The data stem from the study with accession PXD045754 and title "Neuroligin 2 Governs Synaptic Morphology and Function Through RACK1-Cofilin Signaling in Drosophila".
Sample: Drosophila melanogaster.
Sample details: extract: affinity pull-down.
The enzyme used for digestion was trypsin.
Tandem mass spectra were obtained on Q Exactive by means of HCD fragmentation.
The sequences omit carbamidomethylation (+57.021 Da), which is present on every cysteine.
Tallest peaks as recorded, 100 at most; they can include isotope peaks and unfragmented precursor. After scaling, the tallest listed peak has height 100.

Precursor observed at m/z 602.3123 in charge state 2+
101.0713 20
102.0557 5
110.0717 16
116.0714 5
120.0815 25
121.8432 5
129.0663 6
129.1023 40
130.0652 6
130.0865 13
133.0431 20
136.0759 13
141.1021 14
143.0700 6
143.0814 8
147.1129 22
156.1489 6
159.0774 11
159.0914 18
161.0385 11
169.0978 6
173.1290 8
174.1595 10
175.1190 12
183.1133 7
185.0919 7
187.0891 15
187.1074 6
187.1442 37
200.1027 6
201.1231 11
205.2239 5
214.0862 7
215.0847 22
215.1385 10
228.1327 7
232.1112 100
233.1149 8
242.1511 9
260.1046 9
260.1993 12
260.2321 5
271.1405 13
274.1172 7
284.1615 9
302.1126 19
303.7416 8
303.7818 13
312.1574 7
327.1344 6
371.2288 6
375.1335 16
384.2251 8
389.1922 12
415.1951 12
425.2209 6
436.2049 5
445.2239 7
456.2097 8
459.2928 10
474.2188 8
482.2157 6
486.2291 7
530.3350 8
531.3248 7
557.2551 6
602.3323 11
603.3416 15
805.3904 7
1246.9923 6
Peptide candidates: {"CVDWLAAQIK": "near certain"}
Mods: only the fixed ones
Calculated mass: 1202.6118 Da
Mass error: -1.4 ppm
Backbone bonds with an ion: 6 of 9
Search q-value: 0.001
Observed mass: 1202.610 Da
Annotated peaks: 232.1112 (a2), 129.1023 (y1-H2O), 147.1129 (y1), 101.0713 (immonium Q), 133.0431 (a1), 159.0914 (immonium W), 375.1335 (b3), 130.0865 (y1-NH3), 271.1405 (internal-AAQ), 415.1951 (internal-DWL), 260.1993 (y2), 459.2928 (y4), 260.1046 (b2), 530.3350 (y5), 384.2251 (internal-LAAQ), 233.1149 (a2 M+1), 371.2288 (y3-NH3)